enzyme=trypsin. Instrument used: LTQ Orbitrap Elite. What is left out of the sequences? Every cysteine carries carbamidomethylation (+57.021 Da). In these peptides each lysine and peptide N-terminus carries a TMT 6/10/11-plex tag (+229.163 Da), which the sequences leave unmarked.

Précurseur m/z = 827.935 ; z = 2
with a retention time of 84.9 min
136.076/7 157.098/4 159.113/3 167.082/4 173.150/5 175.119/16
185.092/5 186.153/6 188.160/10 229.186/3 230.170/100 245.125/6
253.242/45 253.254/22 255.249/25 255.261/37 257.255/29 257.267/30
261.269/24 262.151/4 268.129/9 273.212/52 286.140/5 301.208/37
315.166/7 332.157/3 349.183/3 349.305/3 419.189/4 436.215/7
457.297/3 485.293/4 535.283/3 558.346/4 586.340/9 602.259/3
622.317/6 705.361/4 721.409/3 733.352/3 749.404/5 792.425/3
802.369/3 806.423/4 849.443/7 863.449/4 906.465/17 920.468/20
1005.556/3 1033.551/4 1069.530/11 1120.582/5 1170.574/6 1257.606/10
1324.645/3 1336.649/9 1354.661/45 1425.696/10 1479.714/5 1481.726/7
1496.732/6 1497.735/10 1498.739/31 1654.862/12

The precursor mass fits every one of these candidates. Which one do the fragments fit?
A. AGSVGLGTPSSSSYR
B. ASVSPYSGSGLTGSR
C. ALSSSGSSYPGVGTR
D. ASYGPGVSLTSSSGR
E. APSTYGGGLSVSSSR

E, i.e. APSTYGGGLSVSSSR. Matched b and y ions per candidate: 3 for A, 4 for B, 7 for C, 3 for D and 22 for E.

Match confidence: 99%
Interpreted peaks: 136.076 immonium Y; 175.119 y1; 230.170 whole tag; 245.125 y2-NH3; 262.151 y2; 268.129 internal PST-H2O; 273.212 a1; 286.140 internal PST; 301.208 b1; 315.166 internal GGLS; 332.157 y3-NH3; 349.183 y3; 419.189 y4-NH3; 436.215 y4; 457.297 a3; 485.293 b3; 535.283 y5; 558.346 a4; 586.340 b4; 622.317 y6; 721.409 a5; 749.404 b5; 792.425 y8; 806.423 b6; 849.443 y9; 863.449 b7; 906.465 y10; 920.468 b8; 1005.556 a9; 1033.551 b9; 1069.530 y11; 1120.582 b10; 1170.574 y12; 1257.606 y13; 1336.649 y14-H2O; 1354.661 y14; 1654.862 p